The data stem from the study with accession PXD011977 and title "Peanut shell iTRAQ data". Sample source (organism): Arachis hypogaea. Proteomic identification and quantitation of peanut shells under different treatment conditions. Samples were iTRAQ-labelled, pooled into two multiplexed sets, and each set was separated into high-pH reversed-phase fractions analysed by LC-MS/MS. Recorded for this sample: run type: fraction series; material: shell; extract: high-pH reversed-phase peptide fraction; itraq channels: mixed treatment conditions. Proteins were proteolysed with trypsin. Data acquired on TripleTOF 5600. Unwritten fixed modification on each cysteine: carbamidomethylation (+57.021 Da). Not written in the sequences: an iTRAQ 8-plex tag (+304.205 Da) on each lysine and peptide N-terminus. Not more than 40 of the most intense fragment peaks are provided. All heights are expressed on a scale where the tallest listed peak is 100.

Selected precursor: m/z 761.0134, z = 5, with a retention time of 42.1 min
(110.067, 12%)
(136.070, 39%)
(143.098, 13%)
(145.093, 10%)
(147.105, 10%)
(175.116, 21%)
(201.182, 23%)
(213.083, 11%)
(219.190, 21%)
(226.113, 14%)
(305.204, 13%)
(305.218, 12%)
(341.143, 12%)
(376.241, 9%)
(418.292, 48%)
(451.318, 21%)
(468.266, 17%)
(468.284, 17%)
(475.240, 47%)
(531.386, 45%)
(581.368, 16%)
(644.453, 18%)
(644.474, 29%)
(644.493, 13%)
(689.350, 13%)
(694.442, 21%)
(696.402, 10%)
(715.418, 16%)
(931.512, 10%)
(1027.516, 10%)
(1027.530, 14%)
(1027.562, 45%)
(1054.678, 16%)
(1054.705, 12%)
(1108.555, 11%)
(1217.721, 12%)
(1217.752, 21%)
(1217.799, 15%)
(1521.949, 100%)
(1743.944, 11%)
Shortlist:
  ILLPDQSYGVYPEPRPLDSSEIPQIVDHYR: 60%
Measured neutral mass: 3800.031 Da
Matched peaks:
(110.067, 12%) unknown
(136.070, 39%) unknown
(143.098, 13%) unknown
(145.093, 10%) unknown
(147.105, 10%) unknown
(175.116, 21%) y1
(201.182, 23%) unknown
(213.083, 11%) unknown
(219.190, 21%) unknown
(226.113, 14%) unknown
(305.204, 13%) unknown
(305.218, 12%) unknown
(341.143, 12%) PDQ internal
(376.241, 9%) unknown
(418.292, 48%) b1
(451.318, 21%) unknown
(468.266, 17%) unknown
(468.284, 17%) unknown
(475.240, 47%) y3
(531.386, 45%) b2
(581.368, 16%) unknown
(644.453, 18%) unknown
(644.474, 29%) b3
(644.493, 13%) unknown
(689.350, 13%) y5
(694.442, 21%) unknown
(696.402, 10%) unknown
(715.418, 16%) unknown
(931.512, 10%) unknown
(1027.516, 10%) unknown
(1027.530, 14%) y8
(1027.562, 45%) unknown
(1054.678, 16%) unknown
(1054.705, 12%) unknown
(1108.555, 11%) unknown
(1217.721, 12%) unknown
(1217.752, 21%) unknown
(1217.799, 15%) unknown
(1521.949, 100%) unknown
(1743.944, 11%) unknown